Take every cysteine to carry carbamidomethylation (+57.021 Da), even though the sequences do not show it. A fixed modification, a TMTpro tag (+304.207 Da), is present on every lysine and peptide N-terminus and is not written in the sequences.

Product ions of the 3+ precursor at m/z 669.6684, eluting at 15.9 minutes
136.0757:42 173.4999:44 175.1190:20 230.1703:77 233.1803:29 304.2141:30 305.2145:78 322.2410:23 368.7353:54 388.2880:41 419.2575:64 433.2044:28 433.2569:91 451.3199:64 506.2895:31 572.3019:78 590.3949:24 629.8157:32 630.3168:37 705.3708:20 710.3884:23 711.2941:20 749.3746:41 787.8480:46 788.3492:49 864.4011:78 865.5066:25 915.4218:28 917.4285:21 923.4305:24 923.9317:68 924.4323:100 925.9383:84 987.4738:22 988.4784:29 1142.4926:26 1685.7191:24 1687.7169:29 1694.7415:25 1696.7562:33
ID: NSQDDYDEERK
Conf.: 99%
Next best: none
Precursor mass error: -0.2 ppm
Share of listed intensity explained: 47%
Backbone bonds with an ion: 8 of 10
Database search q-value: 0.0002
Neutral mass: 2005.983 Da
Annotation: 136.0757 [immonium Y], 304.2141 [y2^2+], 305.2145 [cleaved tag], 368.7353 [y3^2+], 419.2575 [b1], 433.2569 [y4^2+], 451.3199 [y1], 506.2895 [b2], 572.3019 [y6^2+], 590.3949 [y2-NH3], 629.8157 [y7^2+], 630.3168 [y7^2+ iso1], 749.3746 [b4], 864.4011 [b5], 865.5066 [y4], 1142.4926 [b7]

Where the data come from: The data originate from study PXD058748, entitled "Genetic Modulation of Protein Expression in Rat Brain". Sampled organism(s): Rattus norvegicus. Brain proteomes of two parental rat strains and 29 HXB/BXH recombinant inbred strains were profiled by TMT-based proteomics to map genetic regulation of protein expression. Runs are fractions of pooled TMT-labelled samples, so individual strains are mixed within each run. Conditions of this sample: material: whole brain. Cleaved with trypsin. Mass spectrometer Orbitrap Fusion, fragmentation HCD.